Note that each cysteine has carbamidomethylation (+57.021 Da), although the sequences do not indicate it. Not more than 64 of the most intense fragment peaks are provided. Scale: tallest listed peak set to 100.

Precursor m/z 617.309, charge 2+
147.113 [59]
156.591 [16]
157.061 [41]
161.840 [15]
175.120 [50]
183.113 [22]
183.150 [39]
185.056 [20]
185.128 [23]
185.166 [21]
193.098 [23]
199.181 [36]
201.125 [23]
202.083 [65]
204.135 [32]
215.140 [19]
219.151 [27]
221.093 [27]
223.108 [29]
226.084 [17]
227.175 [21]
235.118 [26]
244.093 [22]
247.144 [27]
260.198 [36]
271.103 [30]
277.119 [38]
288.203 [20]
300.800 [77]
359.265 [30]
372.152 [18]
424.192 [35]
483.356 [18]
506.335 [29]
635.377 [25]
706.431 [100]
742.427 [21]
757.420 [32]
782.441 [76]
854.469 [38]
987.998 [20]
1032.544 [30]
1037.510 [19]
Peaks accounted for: y1 147.11, b2-NH3 185.06, b2 202.08, y2 260.20, b3-H2O 271.10, y3 359.27, y4 506.34, y5 635.38, y6 782.44, y8 1032.54
Peptide: SNSYFEFVLK - 0.99
Mods: none
Chemical formula: C59H84N12O17
Monoisotopic mass: 1232.6077 Da
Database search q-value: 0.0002
Protein match: Nuclear pore complex protein Nup133 (Nup133, D3Z8B2)
Residues: 1134-1143
Protein's organism: Rattus norvegicus

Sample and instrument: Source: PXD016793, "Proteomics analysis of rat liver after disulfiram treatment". The analysed material came from Rattus norvegicus. Sample conditions: strain: Sprague-Dawley; material: liver; treatment: disulfiram; dose: 100 mg/kg body weight; medium: standard diet; time: 12 weeks. Protease for the digest: trypsin. Instrument: Q Exactive (fragmentation by HCD).